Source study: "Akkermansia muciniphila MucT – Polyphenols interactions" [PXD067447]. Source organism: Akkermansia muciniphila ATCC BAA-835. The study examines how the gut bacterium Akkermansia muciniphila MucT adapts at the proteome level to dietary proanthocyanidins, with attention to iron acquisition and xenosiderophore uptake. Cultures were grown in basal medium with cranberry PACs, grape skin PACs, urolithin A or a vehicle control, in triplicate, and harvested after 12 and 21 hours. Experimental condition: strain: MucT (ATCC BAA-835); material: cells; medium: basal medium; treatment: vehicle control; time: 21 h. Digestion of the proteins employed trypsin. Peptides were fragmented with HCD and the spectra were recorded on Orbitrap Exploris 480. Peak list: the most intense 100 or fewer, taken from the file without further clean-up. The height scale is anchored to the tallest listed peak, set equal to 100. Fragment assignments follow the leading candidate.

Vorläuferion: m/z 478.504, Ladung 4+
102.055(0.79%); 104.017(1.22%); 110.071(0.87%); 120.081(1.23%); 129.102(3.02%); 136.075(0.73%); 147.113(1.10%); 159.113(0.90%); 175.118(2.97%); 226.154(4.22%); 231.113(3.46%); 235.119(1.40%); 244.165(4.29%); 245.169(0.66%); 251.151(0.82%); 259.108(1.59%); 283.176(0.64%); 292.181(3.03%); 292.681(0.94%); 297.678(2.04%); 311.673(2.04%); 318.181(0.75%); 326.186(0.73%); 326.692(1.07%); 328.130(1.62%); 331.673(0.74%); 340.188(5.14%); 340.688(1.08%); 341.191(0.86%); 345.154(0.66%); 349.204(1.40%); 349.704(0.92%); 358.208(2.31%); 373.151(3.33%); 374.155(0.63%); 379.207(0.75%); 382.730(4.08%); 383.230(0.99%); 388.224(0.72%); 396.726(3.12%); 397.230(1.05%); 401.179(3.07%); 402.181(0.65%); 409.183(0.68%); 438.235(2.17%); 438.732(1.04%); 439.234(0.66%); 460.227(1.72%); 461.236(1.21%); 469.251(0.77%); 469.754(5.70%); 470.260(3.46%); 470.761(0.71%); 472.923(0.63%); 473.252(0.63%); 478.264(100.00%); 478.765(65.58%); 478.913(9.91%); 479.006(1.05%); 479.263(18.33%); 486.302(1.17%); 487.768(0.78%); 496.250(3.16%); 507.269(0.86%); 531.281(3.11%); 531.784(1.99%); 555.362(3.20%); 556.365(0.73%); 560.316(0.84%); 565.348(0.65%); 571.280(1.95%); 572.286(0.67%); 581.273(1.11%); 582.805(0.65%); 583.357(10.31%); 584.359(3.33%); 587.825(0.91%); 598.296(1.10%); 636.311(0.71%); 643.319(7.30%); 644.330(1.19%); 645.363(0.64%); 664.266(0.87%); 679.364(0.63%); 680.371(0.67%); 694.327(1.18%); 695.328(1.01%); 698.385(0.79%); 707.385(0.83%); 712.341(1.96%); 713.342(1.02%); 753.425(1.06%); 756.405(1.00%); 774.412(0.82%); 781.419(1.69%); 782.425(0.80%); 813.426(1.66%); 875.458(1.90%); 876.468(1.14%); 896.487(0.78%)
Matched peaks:
* 531.28 = y9^2+
* 175.12 = y1
* 438.24 = y7^2+
* 531.78 = y9^2+ isotope
* 875.46 = y7
* 876.47 = y7 isotope
* 438.73 = y7^2+ isotope
* 756.41 = y6-18
* 587.83 = y10^2+
* 110.07 = imm(H)
* 507.27 = b4
* 251.15 = b2
* 774.41 = y6
* 102.06 = imm(E)
* 487.77 = y8^2+
* 379.21 = b3
* 388.22 = y3
* 636.31 = b5
* 645.36 = y5
Best match: LHQQETLSVTEEKNVR (99%)
Modified residues: none | Monoisotopic mass: 1909.9858 Da | Share of listed intensity explained: 7% | Backbone bonds with an ion: 12 of 15 | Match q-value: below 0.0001 | Protein match: L-serine dehydratase (Amuc_1268, B2URK8) | Residues: 92-107 | Order not fixed by the main ion series: L1-H2, E12-K13, N14-V15
Further peaks fit a co-eluting peptide: KRAEHGIFGYTR (3+, m/z 478.93): y3 439.23, y4 496.25, y5 643.32, b6 679.36, y7 813.43